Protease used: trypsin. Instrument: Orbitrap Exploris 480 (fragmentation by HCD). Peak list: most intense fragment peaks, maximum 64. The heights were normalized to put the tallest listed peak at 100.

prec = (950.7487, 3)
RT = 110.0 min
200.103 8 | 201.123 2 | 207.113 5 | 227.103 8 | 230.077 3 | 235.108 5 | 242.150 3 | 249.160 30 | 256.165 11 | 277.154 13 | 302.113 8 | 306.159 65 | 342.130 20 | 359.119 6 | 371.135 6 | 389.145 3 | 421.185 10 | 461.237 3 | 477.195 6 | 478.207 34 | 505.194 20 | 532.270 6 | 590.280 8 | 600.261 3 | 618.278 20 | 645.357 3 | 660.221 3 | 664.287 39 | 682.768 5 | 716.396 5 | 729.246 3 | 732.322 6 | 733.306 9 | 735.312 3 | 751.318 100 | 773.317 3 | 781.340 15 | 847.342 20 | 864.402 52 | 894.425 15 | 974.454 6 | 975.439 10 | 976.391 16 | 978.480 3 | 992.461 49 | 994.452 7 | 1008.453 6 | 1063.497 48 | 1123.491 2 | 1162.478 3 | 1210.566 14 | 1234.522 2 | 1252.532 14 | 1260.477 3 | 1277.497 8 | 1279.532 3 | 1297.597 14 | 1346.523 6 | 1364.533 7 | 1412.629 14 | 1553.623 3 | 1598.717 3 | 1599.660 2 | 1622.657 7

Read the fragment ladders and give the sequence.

The precursor appears at m/z 950.7487 with charge 3+; its neutral mass is 2849.224 Da.

From the C-terminus, the y series, with water plus one proton (19.018) as its origin:
y2 306.159: +287.141 = a gap, perhaps M + R, or T + W
y3 421.185: +115.026 = D
y4 478.207: +57.022 = G
y5 664.287: +186.080 = W
y6 751.318: +87.031 = S
y7 864.402: +113.084 = L/I
y8 992.461: +128.059 = Q
y9 1063.497: +71.036 = A
y10 1210.566: +147.069 = F
y11 1297.597: +87.031 = S
y12 1412.629: +115.032 = D
y13 1598.717: +186.088 = W
Last y ion to MH+: 1251.51 = an unread stretch

Series: b; read from: N-terminus; start: a proton (1.007):
b2 277.154: +276.147 = a gap, perhaps L/I + Y
b(n) 618.278: +341.124 = an unread stretch
b(n) 781.340: +163.062 = Y
b(n) 894.425: +113.085 = L/I
b(n) 1123.491: +229.066 = a gap, perhaps D + N
b(n) 1252.532: +129.041 = E

Partial sequence: <276.147><341.124>YL<229.066>EWDSFAQLSWGD<287.141>. Leu and Ile weigh the same, so both are written L.

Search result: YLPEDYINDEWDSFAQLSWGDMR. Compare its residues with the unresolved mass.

276.147: YL, 276.147 by calculation
341.124: PED, 341.122 by calculation
229.066: ND, 229.070 by calculation
287.141: MR, 287.142 by calculation
The whole peptide comes to 2849.228 Da, against 2849.224 measured.

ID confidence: 99%
Fragment assignments: 200.10 = internal-AQ | 201.12 = internal-LS | 207.11 = internal-SF-CO | 227.10 = internal-PE | 230.08 = internal-ND | 235.11 = internal-SF | 242.15 = internal-QL | 249.16 = a2 | 277.15 = b2 | 302.11 = internal-WD | 306.16 = y2 | 342.13 = internal-PED | 359.12 = internal-NDE | 371.14 = internal-WDS-H2O | 389.15 = internal-WDS | 421.19 = y3 | 478.21 = y4 | 505.19 = internal-PEDY | 590.28 = a5 | 600.26 = b5-H2O | 618.28 = b5 | 664.29 = y5 | 732.32 = internal-PEDYIN | 733.31 = y6-H2O | 751.32 = y6 | 781.34 = b6 | 864.40 = y7 | 894.43 = b7 | 974.45 = y8-H2O | 975.44 = y8-NH3 | 992.46 = y8 | 1063.50 = y9 | 1123.49 = b9 | 1210.57 = y10 | 1234.52 = b10-H2O | 1252.53 = b10 | 1297.60 = y11 | 1412.63 = y12 | 1598.72 = y13 | 1622.66 = b13-H2O